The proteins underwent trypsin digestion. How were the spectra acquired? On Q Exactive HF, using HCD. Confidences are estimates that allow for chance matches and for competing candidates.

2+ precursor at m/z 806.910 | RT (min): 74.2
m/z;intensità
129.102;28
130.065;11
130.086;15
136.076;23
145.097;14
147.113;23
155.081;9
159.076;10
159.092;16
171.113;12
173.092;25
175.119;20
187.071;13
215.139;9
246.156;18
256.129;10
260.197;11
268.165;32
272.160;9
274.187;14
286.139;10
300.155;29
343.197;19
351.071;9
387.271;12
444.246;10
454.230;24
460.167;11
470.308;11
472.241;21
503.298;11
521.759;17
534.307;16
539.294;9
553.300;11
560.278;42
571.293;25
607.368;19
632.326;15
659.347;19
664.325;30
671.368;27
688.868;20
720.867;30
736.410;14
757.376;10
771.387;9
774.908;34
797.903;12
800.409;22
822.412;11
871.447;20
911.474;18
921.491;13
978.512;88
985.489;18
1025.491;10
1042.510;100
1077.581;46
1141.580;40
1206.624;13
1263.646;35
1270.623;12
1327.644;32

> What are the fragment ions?
274.19 -> y2 +RV, 387.27 -> y3 +L, 534.31 -> y4 +M[+15.9949], 671.37 -> y5 +H, 800.41 -> y6 +E, 871.45 -> y7 +A, 985.49 -> y8 +N, 1042.51 -> y9 +G, 521.76 -> y9^2+, 1141.58 -> y10 +V, 571.29 -> y10^2+, 1270.62 -> y11 +E, 1327.64 -> y12 +G, 664.33 -> y12^2+, 720.87 -> y13^2+ +L, 771.39 -> y14^2+ +T, 173.09 -> b2 +AT, 343.20 -> b4 +LG, 472.24 -> b5 +E, 470.31 -> y4-CH4SO, 607.37 -> y5-CH4SO, 736.41 -> y6-CH4SO, 921.49 -> y8-CH4SO, 978.51 -> y9-CH4SO, 1025.49 -> y9-NH3, 1077.58 -> y10-CH4SO, 539.29 -> y10-CH4SO^2+, 1206.62 -> y11-CH4SO, 1263.65 -> y12-CH4SO, 632.33 -> y12-CH4SO^2+, 688.87 -> y13-CH4SO^2+, 155.08 -> b2-H2O, 268.17 -> b3-H2O, 454.23 -> b5-H2O, 553.30 -> b6-H2O, 145.10 -> a2, 444.25 -> a5, 774.91 -> parent-CH4SO^2+, 797.90 -> parent-H2O^2+, 159.08 -> int(GE-CO), 171.11 -> int(LG), 187.07 -> int(GE), 215.14 -> int(TL), 272.16 -> int(TLG), 286.14 -> int(GEV), 300.16 -> int(LGE)

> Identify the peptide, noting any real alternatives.
ATLGEVGNAEHM[+15.9949]LRV
Estimated confidence: 99%

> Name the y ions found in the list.
y2, y3, y4, y5, y6, y7, y8, y9, y10, y11, y12, y13 and y14.